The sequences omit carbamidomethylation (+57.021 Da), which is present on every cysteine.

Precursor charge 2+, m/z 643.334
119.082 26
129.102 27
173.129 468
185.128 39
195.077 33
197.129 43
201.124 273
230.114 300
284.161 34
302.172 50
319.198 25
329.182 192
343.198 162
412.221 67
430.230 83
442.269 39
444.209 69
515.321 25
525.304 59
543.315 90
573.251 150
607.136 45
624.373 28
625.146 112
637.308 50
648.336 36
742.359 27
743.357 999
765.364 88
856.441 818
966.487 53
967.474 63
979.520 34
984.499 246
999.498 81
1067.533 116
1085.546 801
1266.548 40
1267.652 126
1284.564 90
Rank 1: TVTQLVAEDGSR(+10)
Conf.: 0.99
Also possible: none close
Modified residues: a heavy SILAC label on R12 | Chemical formula: C46[13C]6H90N12[15N]4O21 | Monoisotopic mass: 1284.6549 Da | Matched intensity: 86% | Source protein: TraB domain-containing protein (TRABD, Q9H4I3) | Species: Homo sapiens | Precursor neutral mass: 1284.653 Da | Order taken from the database: T1-V2, V6-A7, G10-S11
Annotation:
119.082 26 n/a
129.102 27 n/a
173.129 468 a2+
185.128 39 y1+
195.077 33 n/a
197.129 43 n/a
201.124 273 b2+
230.114 300 internal TQ
284.161 34 b3-H2O+
302.172 50 b3+
319.198 25 n/a
329.182 192 y3+
343.198 162 internal TQL
412.221 67 b4-H2O+
430.230 83 b4+
442.269 39 internal VTQL
444.209 69 y4+
515.321 25 a5+
525.304 59 b5-H2O+
543.315 90 b5+
573.251 150 y5+
607.136 45 n/a
624.373 28 b6-H2O+
625.146 112 n/a
637.308 50 n/a
648.336 36 n/a
742.359 27 n/a
743.357 999 y7+
765.364 88 n/a
856.441 818 y8+
966.487 53 y9-H2O+
967.474 63 y9-NH3+
979.520 34 n/a
984.499 246 y9+
999.498 81 n/a
1067.533 116 y10-H2O+
1085.546 801 y10+
1266.548 40 n/a
1267.652 126 n/a
1284.564 90 n/a

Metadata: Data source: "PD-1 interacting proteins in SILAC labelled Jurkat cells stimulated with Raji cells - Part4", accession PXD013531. Material from Homo sapiens was analysed. The protease here was trypsin. The data come from Orbitrap Fusion Lumos. Note that fragments of known charge are reported as if singly charged.